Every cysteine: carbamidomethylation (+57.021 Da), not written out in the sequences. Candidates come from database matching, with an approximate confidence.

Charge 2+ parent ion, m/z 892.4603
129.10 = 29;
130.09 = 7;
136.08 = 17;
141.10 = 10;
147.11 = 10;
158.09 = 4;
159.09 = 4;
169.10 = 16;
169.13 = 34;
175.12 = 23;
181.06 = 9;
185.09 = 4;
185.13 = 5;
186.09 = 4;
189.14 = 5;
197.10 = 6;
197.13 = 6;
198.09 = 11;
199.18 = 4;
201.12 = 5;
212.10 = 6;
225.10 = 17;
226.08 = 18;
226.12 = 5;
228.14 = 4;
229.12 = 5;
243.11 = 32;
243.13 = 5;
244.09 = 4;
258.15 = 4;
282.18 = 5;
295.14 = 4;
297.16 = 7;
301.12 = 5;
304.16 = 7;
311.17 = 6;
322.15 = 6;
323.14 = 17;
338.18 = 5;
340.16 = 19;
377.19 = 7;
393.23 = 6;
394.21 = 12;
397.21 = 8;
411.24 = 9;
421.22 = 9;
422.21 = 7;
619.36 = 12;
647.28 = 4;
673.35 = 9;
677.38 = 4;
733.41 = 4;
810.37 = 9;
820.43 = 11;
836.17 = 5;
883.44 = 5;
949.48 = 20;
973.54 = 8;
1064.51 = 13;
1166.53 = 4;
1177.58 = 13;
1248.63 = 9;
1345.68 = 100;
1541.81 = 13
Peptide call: QNPVPALDESNPAIYR (confident, 99%)
Chemical formula: C78H122N22O26
Monoisotopic mass: 1782.8901 Da
Mass error: +9.0 ppm
Backbone bonds with an ion: 12 of 15
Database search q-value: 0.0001
Identified fragments: {"136.08": "immonium Y", "141.10": "int PA-28", "158.09": "y1-17", "169.10": "int PA", "169.13": "int PV-28", "175.12": "y1", "185.13": "int AL", "197.13": "int PV", "201.12": "int LD-28", "212.10": "int NP", "225.10": "b2-18", "226.08": "b2-17", "229.12": "int LD", "243.11": "b2", "282.18": "int PAL", "311.17": "int NPV", "322.15": "b3-18", "323.14": "b3-17", "338.18": "y2", "340.16": "b3", "397.21": "int PALD", "421.22": "b4-18", "422.21": "b4-17", "619.36": "y5", "673.35": "y12^2+", "733.41": "y6", "820.43": "y7", "949.48": "y8", "1064.51": "y9", "1177.58": "y10", "1248.63": "y11", "1345.68": "y12", "1541.81": "y14"}

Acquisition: Organisms in this study: Candidatus Kuenenia stuttgartensis and Candidatus Brocadia sapporoensis. Sample conditions: material: enrichment culture biomass. Enzyme: trypsin. Tandem mass spectra were obtained on Q Exactive by means of HCD fragmentation.